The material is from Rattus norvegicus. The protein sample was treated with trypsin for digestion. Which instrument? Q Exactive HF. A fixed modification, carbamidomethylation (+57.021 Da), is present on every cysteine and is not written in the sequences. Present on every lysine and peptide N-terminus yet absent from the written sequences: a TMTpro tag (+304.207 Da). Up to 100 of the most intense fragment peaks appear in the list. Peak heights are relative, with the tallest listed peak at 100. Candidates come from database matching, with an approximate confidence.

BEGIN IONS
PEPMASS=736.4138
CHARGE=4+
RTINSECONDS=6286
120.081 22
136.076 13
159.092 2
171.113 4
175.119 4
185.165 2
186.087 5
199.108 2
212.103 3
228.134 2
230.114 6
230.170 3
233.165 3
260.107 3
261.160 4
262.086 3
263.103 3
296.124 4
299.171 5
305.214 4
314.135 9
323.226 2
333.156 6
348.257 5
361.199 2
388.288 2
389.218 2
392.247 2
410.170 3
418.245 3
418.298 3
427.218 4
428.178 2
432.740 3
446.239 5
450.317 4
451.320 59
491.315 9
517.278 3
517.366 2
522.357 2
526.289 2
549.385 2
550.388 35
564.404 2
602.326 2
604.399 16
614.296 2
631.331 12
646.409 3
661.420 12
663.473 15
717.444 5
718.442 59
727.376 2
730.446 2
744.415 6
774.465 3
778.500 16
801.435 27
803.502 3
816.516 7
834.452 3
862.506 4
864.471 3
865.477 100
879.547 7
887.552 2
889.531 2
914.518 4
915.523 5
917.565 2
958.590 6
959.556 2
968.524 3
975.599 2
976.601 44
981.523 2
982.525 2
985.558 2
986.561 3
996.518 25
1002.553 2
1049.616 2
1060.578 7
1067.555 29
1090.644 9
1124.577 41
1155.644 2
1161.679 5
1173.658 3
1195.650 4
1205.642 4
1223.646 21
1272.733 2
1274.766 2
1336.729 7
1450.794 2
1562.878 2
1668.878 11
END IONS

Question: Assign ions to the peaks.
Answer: {"y1": 451.320, "y2": 550.388, "y3": 663.473, "y4": 778.500, "y5": 879.547, "y6": 976.601, "y7": 1090.644, "y8": 1161.679, "y9": 1274.766, "b1": 392.247, "b2": 491.315, "b3": 604.399, "b4": 661.420, "b5": 718.442, "b6": 865.477, "b7": 996.518, "b8": 1067.555, "b9": 1124.577, "b10": 1223.646, "b11": 1336.729, "b14": 1668.878, "y6-H2O": 958.590, "b9-CH4SO": 1060.578, "b10-H2O": 1205.642, "b11-CH4SO": 1272.733, "a7": 968.524, "a10": 1195.650, "IG internal": 171.113, "GQ internal": 186.087, "PT internal": 199.108, "NP internal": 212.103, "IGG internal": 228.134, "FL-CO internal": 233.165, "MAG internal": 260.107, "FL internal": 261.160, "GGM[+15.9949] internal": 262.086, "PTD-H2O internal": 296.124, "IGQ internal": 299.171, "PTD internal": 314.135, "GQF internal": 333.156, "QFL internal": 389.218, "PTDL internal": 427.218, "NPTD internal": 428.178, "IGQF internal": 446.239, "PTDLV internal": 526.289, "imm. F": 120.081, "cleaved tag": 305.214}

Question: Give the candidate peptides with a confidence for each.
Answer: SVIGGM[+15.9949]MAGVIGQFLANPTDLVK
Match confidence: 98%
Alternative assignments: none in contention

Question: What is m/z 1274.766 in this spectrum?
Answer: At m/z 1274.766 the ion is y9, which denotes the last 9 residues (LANPTDLVK), charge 1+.

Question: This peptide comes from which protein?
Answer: Mitochondrial uncoupling protein 4 (Slc25a27, Q9EPH5), residues 129 to 151.